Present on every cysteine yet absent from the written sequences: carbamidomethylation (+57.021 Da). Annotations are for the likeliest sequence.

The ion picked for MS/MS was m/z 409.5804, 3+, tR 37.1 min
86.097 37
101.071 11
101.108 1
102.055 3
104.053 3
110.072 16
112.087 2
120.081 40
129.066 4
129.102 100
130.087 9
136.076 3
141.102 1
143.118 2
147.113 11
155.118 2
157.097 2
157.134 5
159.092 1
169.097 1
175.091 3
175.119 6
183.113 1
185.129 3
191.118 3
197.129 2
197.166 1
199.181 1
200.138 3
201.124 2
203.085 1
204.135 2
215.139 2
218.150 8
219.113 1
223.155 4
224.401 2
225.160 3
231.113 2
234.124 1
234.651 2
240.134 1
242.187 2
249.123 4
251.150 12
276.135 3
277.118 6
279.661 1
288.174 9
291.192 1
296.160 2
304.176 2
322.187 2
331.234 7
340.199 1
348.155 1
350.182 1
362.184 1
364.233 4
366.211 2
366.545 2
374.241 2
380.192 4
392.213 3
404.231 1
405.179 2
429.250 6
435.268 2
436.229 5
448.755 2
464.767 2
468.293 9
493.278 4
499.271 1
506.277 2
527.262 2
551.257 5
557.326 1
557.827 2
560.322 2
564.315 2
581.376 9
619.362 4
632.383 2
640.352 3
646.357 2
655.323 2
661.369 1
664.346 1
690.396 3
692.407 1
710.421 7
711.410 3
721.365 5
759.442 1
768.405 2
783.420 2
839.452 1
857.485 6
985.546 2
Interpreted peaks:
147.113	y1 +K
218.150	y2 +A
331.234	y3 +L
468.293	y4 +H
234.651	y4 2+
581.376	y5 +L
291.192	y5 2+
710.421	y6 +E
857.485	y7 +F
429.250	y7 2+
464.767	y8 2+ +A
985.546	y9 +G
493.278	y9 2+
557.326	y10 2+ +K
242.187	b2 +LK
646.357	b6
759.442	b7 +L
448.755	b8 2+ +H
129.102	y1-H2O
130.087	y1-NH3
200.138	y2-H2O
201.124	y2-NH3
692.407	y6-H2O
225.160	b2-NH3
141.102	b3-H2O 2+
276.135	internal-GAF
322.187	internal-HLA
348.155	internal-AFE
362.184	internal-ELH-H2O
364.233	internal-LHL
380.192	internal-ELH
404.231	internal-KGAF
405.179	internal-GAFE
435.268	internal-LHLA
527.262	internal-FELH
86.097	immonium L/I
101.108	immonium K
102.055	immonium E
110.072	immonium H
120.081	immonium F
557.827	y10 2+ M+1
Peptide matches:
1. LKGAFELHLAK	confident
PTMs: none
Chemical formula: C58H95N15O14
Theoretical neutral mass: 1225.7183 Da
Mass error: +0.9 ppm
Matched intensity: 66%
Bonds covered: 10 of 10
Precursor neutral mass: 1225.719 Da
Order not shown by the fragments: none

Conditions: Sample from Streptomyces peucetius subsp. caesius. Enzymatic digestion was performed using trypsin. Acquired on Q Exactive HF with HCD.